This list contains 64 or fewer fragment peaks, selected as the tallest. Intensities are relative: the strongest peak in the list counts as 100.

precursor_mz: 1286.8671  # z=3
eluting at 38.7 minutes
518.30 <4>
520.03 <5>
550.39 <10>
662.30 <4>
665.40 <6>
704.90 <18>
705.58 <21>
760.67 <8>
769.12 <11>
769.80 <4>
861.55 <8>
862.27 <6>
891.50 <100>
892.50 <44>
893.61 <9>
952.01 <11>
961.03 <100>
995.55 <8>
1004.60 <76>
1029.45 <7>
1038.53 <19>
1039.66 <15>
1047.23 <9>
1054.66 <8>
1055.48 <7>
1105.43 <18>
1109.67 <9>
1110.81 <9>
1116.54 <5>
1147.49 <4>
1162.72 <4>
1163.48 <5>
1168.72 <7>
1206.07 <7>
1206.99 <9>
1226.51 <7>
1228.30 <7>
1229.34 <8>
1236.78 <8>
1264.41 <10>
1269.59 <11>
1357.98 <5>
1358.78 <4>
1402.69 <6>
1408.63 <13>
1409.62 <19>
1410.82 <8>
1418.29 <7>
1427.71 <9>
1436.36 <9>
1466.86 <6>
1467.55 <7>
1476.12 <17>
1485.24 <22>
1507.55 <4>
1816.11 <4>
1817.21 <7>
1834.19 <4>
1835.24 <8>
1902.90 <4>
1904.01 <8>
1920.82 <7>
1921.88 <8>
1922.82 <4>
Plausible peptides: {"(tmt)-TDS(ph)FS(ph)SMTSDSDTTSPTGQQPSDAFPEDSSK(tmt)": "unlikely, 15%", "(tmt)-TDS(ph)FSS(ph)MTSDSDTTSPTGQQPSDAFPEDSSK(tmt)": "unlikely, 15%", "(tmt)-TDSFS(ph)S(ph)MTSDSDTTSPTGQQPSDAFPEDSSK(tmt)": "unlikely, 15%"}
Interpreted peaks, assuming the first:
518.30 <4> "?"
520.03 <5> "y7^2"
550.39 <10> "y3"
662.30 <4> "b4-H3PO4"
665.40 <6> "y4"
704.90 <18> "y11^2"
705.58 <21> "?"
760.67 <8> "?"
769.12 <11> "y12^2"
769.80 <4> "?"
861.55 <8> "y14^2"
862.27 <6> "?"
891.50 <100> "y6"
892.50 <44> "y6+i"
893.61 <9> "?"
952.01 <11> "?"
961.03 <100> "?"
995.55 <8> "?"
1004.60 <76> "?"
1029.45 <7> "?"
1038.53 <19> "y7"
1039.66 <15> "y7+i"
1047.23 <9> "?"
1054.66 <8> "y18^2"
1055.48 <7> "?"
1105.43 <18> "y19^2"
1109.67 <9> "y8"
1110.81 <9> "?"
1116.54 <5> "?"
1147.49 <4> "?"
1162.72 <4> "y20^2"
1163.48 <5> "?"
1168.72 <7> "?"
1206.07 <7> "y21^2"
1206.99 <9> "?"
1226.51 <7> "?"
1228.30 <7> "?"
1229.34 <8> "?"
1236.78 <8> "?"
1264.41 <10> "?"
1269.59 <11> "?"
1357.98 <5> "?"
1358.78 <4> "?"
1402.69 <6> "?"
1408.63 <13> "y11"
1409.62 <19> "?"
1410.82 <8> "?"
1418.29 <7> "?"
1427.71 <9> "?"
1436.36 <9> "?"
1466.86 <6> "y26^2"
1467.55 <7> "?"
1476.12 <17> "?"
1485.24 <22> "?"
1507.55 <4> "a11"
1816.11 <4> "?"
1817.21 <7> "?"
1834.19 <4> "?"
1835.24 <8> "?"
1902.90 <4> "y16-NH3"
1904.01 <8> "?"
1920.82 <7> "?"
1921.88 <8> "?"
1922.82 <4> "?"

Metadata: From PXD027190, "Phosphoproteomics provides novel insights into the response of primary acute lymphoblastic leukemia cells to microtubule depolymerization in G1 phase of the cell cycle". The sample was obtained from Homo sapiens. Sample conditions: strain: ALL-5 primary acute lymphoblastic leukemia cells; material: cells (G1 phase, elutriated); health: acute lymphoblastic leukemia; medium: Iscove's Modified Dulbecco's Medium with supplements; extract: phosphopeptide enriched (TiO2 and Fe-NTA). Proteolysis: trypsin. The measurements were made on Orbitrap Fusion Lumos. Fragment masses are of low resolution, good to about 0.5 m/z.